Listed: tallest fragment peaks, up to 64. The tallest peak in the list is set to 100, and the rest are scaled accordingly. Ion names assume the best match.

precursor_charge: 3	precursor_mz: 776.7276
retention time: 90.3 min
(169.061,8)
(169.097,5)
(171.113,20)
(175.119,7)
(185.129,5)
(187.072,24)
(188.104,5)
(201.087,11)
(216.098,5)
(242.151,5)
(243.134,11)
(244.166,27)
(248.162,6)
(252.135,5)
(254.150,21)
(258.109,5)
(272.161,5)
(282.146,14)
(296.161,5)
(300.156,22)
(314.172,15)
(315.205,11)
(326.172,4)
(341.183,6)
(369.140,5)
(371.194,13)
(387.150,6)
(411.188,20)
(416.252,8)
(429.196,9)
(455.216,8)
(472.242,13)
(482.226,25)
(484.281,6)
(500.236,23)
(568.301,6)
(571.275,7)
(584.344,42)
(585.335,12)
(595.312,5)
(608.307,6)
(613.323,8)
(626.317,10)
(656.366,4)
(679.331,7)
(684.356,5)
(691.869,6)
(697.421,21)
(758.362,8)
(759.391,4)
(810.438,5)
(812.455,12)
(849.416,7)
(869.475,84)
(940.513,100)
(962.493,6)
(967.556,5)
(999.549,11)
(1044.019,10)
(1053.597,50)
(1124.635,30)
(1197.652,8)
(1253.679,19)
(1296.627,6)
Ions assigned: [(171.113, "b1"), (242.151, "b2"), (244.166, "y4 2+"), (584.344, "y5-H2O"), (849.416, "y7"), (962.493, "y8"), (1044.019, "y19 2+"), (1296.627, "y11")]
Proposed peptide: (+42.01)-KAPALDSHGIGNYLC(+57.02)SDNLLK, 40%
Observed mass: 2327.161 Da

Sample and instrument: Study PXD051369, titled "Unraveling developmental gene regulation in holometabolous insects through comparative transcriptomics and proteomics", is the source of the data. Taxon: Bombyx mori. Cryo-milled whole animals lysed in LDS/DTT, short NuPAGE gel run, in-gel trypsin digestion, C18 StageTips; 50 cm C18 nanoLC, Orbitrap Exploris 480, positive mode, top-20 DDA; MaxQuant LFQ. Sample details: material: whole animal; time: pupa, day 3 post-pupation; stage: pupa. Protein digestion was performed with trypsin. The spectra come from Orbitrap Exploris 480, and fragmentation was by HCD.